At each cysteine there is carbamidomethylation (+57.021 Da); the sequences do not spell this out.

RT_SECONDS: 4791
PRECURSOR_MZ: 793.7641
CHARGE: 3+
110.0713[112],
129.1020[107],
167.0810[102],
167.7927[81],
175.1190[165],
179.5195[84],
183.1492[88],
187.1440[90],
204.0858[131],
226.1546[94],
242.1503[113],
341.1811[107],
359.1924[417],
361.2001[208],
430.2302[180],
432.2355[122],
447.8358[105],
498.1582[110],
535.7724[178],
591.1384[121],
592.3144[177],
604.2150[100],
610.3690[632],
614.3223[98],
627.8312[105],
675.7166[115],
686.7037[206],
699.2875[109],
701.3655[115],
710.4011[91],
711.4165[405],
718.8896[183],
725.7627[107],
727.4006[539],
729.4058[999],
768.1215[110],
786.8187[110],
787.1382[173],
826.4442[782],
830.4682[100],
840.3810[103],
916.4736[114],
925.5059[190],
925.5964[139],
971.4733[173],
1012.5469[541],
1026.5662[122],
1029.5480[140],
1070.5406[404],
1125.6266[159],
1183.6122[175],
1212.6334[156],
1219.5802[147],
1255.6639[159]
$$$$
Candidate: no peptide assigned

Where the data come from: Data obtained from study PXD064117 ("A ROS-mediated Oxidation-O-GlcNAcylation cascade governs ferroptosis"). The sample derives from Homo sapiens. Conditions of this sample: material: immunoprecipitated FOXK2 protein; extract: FOXK2 immunoprecipitation, S-Trap digest. Protein digestion was performed with trypsin. Precursors were fragmented using HCD; instrument: Orbitrap Fusion Lumos.